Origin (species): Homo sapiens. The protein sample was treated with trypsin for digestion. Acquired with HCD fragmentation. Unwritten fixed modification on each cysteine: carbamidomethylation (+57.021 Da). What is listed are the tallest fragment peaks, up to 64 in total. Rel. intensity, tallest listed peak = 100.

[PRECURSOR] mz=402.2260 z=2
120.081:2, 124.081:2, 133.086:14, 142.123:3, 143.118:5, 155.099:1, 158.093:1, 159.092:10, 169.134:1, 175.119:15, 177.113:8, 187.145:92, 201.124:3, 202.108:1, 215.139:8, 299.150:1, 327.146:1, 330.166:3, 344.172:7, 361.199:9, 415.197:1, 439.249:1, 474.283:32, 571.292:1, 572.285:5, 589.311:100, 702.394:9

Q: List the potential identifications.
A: TLDLWR
Probability: 0.99

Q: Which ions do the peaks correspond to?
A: y4 at 589.311, a2 at 187.145, y3 at 474.283, y1 at 175.119, immonium W at 159.092, y5 at 702.394, y2 at 361.199, b2 at 215.139, y2-NH3 at 344.172, y4-NH3 at 572.285, b3 at 330.166, internal DLW at 415.197, y1-NH3 at 158.093

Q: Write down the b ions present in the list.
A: b2 and b3.